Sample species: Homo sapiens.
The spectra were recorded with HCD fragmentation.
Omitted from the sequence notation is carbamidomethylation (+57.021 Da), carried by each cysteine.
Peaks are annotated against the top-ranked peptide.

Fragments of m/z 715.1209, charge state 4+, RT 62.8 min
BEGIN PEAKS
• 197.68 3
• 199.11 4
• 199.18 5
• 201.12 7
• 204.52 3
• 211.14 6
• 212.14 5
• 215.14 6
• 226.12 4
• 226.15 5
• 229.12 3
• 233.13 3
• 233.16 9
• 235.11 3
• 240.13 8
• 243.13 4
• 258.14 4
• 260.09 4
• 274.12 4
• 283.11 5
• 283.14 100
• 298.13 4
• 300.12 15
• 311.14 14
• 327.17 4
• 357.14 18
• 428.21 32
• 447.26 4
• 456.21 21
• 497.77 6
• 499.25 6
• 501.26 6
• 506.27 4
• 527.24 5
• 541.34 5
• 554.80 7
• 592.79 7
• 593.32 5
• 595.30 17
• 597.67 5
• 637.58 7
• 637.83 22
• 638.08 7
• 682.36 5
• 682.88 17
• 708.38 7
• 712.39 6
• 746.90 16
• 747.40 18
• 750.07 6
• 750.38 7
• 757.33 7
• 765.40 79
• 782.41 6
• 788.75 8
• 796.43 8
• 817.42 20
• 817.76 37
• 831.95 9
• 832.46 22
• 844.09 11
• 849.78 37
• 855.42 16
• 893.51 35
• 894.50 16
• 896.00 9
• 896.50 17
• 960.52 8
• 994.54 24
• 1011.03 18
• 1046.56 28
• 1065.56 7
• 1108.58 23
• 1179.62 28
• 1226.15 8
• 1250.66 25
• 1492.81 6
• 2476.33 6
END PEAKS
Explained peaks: y(4) = 595.30 | y(5) = 708.38 | y(6) = 765.40 | y(7) = 893.51 | y(7)(2+) = 447.26 | y(8) = 994.54 | y(8)(2+) = 497.77 | y(9) = 1108.58 | y(9)(2+) = 554.80 | y(10) = 1179.62 | y(11) = 1250.66 | y(13)(2+) = 746.90 | y(14)(2+) = 796.43 | y(15)(2+) = 831.95 | y(16)(2+) = 896.00 | y(16)(3+) = 597.67 | y(17)(2+) = 960.52 | y(18)(2+) = 1011.03 | y(19)(2+) = 1046.56 | y(21)(3+) = 750.07 | y(23)(3+) = 817.42 | y(24)(3+) = 849.78 | y(24)(4+) = 637.58 | b(2) = 311.14 | a(2) = 283.14 | internal VE-CO = 201.12 | internal EL-CO = 215.14 | internal VE = 229.12 | internal EK-H2O = 240.13 | internal EL = 243.13 | internal EK = 258.14 | internal SDG = 260.09 | internal IC = 274.12 | internal PSD = 300.12 | internal PSDG = 357.14 | internal PSDGV = 456.21 | internal PSDGVA = 527.24 | y(13)(2+) M+1 = 747.40 | y(23)(3+) M+1 = 817.76 | y(16)(2+) M+1 = 896.50
Suggested sequence: FYPSDGVATEKAVELAANTKGICFIR
Posterior probability: 0.99
Next best: none
Modifications: only the fixed ones
Molecular formula: C128H201N33O39S
Monoisotopic mass: 2856.4480 Da
Intensity explained: 70%
Protein match: Transketolase (TKT, P29401)
Residues: 446-471
Species: Homo sapiens